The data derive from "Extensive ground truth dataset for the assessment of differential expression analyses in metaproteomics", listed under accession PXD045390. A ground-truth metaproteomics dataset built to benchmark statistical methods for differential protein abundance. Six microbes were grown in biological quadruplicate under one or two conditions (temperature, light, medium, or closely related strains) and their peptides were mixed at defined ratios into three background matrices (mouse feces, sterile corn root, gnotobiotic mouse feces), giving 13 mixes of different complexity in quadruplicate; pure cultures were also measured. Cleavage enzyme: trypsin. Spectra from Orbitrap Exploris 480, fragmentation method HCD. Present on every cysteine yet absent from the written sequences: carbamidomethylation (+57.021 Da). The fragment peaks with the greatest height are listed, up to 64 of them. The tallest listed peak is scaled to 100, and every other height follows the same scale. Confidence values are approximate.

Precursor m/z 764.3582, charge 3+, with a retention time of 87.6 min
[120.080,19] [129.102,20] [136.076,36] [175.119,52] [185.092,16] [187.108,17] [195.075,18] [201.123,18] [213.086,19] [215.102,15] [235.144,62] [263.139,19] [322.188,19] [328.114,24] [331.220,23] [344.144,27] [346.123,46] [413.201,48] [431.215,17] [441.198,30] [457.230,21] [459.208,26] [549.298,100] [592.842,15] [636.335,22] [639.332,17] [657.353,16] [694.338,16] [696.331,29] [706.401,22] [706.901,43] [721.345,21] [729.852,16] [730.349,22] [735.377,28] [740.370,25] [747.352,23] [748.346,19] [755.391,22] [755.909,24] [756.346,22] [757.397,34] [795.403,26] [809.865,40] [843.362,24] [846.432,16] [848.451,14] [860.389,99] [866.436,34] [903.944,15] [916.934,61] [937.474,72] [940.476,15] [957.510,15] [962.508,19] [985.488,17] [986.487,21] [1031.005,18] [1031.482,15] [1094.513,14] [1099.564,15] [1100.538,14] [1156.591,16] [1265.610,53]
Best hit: ETDIITCAACGHNLGTMASIR (99%)
Molecular formula: C92H155N29O33S3
Precursor error: +1.0 ppm
Explained intensity: 33%
Bonds covered: 12 of 20
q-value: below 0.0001
Order not shown by the fragments: E1-D3, A9-C10, G15-I20
Fragment annotation: 175.119 is y1; 735.377 is y7; 848.451 is y8; 962.508 is y9; 1099.564 is y10; 1156.591 is y11; 694.338 is y13++; 729.852 is y14++; 809.865 is y15++; 860.389 is y16++; 916.934 is y17++; 346.123 is b3; 459.208 is b4; 721.345 is y14-NH3++; 213.086 is b2-H2O; 328.114 is b3-H2O; 441.198 is b4-H2O; 431.215 is a4; 730.349 is y14++ isotope
Another precursor seems to contribute: DVELLSIPEAERR (2+, m/z 763.91): 215.102 is b2; 331.220 is y2; 344.144 is b3; 457.230 is b4; 757.397 is y6; 957.510 is y8